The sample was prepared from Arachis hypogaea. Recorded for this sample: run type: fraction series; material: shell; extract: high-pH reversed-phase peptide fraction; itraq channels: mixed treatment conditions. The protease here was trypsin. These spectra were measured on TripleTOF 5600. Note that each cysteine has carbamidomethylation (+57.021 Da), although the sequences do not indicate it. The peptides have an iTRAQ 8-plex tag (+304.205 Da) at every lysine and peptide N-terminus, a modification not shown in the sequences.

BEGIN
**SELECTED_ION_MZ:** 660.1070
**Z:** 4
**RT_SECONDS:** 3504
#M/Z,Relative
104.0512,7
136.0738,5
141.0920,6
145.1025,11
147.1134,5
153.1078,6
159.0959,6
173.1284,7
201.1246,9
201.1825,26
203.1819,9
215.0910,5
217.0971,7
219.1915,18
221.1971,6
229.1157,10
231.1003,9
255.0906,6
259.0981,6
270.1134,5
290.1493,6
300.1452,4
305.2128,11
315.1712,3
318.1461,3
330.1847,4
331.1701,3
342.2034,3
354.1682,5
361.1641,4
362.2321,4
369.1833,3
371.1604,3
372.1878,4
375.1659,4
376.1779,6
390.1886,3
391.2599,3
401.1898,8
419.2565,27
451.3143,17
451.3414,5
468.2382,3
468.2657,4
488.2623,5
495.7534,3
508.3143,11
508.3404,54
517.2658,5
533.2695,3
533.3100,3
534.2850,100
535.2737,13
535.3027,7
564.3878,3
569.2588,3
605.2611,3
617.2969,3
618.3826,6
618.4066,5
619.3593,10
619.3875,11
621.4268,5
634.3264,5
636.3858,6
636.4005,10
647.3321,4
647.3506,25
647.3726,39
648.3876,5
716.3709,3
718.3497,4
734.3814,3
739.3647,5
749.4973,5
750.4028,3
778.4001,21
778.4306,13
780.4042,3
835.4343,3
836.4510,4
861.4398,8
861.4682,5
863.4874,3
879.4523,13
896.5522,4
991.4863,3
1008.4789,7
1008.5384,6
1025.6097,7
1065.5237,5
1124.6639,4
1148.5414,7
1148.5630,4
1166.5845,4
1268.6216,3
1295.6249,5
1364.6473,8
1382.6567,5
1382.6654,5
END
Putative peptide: NDLMTEGTFSLVEFLQGK (confidence 99%)
Mods: only the fixed ones
Monoisotopic mass: 2636.3981 Da
Precursor mass error: +0.3 ppm
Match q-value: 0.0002
Observed mass: 2636.399 Da
Stretches of unproven order: F9-S10, F14-L15
Fragment annotation: 104.05 is M immonium, 173.13 is internal SL-CO, 201.12 is internal SL, 231.10 is internal TE, 305.21 is tag ion, 342.20 is internal LVE, 391.26 is a1, 419.26 is b1, 451.31 is y1, 508.34 is y2, 517.27 is b2-NH3, 534.29 is b2, 619.36 is a3, 619.39 is y8++, 636.40 is y3, 647.37 is b3, 778.40 is b4, 778.43 is y11-NH3++, 861.44 is b5-H2O, 879.45 is b5, 896.55 is y5, 991.49 is b6-NH3, 1008.48 is b6, 1025.61 is y6, 1065.52 is b7, 1124.66 is y7, 1148.56 is b8-H2O, 1166.58 is b8, 1295.62 is b9-H2O, 1382.66 is b10-H2O